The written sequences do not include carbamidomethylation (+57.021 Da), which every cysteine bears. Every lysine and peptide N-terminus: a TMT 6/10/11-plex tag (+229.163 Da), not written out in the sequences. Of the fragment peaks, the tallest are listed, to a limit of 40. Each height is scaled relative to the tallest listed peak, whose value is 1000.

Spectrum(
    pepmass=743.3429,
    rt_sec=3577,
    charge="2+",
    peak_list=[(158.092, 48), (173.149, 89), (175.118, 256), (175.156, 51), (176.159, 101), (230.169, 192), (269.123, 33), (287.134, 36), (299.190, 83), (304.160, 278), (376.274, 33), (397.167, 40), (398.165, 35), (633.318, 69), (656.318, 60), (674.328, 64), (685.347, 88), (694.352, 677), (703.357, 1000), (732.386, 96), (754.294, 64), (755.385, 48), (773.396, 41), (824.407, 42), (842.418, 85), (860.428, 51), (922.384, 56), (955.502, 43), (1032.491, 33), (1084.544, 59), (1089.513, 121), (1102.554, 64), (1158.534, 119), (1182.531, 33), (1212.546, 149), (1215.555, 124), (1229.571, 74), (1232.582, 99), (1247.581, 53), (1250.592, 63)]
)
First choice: S(+79.97)GGNEVSIEER (secure, 99%)
Monoisotopic mass: 1484.6711 Da; Precursor mass error: +0.1 ppm; Backbone bonds with an ion: 6 of 10; From protein: WD repeat-containing protein 43 (WDR43, Q15061); Location: 431-441; Protein's organism: Homo sapiens; Precursor neutral mass: 1484.671 Da
Ions assigned:
| m/z | ion |
|---|---|
| 158.092 | y1-NH3 |
| 175.118 | y1 |
| 230.169 | whole tag |
| 287.134 | y2-NH3 |
| 304.160 | y2 |
| 397.167 | b1 |
| 633.318 | y5 |
| 656.318 | b5-H3PO4 |
| 694.352 | prec-H3PO4^2 |
| 732.386 | y6 |
| 754.294 | b5 |
| 755.385 | b6-H3PO4 |
| 842.418 | b7-H3PO4 |
| 922.384 | b7-H2O |
| 955.502 | b8-H3PO4 |
| 1032.491 | y9 |
| 1084.544 | b9-H3PO4 |
| 1089.513 | y10 |

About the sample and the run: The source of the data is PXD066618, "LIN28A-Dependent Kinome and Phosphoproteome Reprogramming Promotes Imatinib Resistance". The sample was taken from Homo sapiens. The study compares the proteome and phosphoproteome of the K562 chronic myeloid leukemia cell line with an imatinib-resistant derivative (ImR), cultured with or without imatinib, to find mediators of tyrosine kinase inhibitor resistance. Further TMT plexes compare ImR cells with LIN28A shRNA knockdown against scrambled control, and K562 cells overexpressing LIN28A against empty vector. Each run is a high-pH fraction of one multiplexed TMT-11plex pool, so conditions are mixed within each run. Sample conditions: material: cells; medium: IMDM with GlutaMAX and 10% fetal bovine serum; extract: pSer/pThr phosphopeptides (Ti4+-IMAC). Proteins were proteolysed with trypsin. Spectra from Q Exactive Plus, fragmentation method HCD.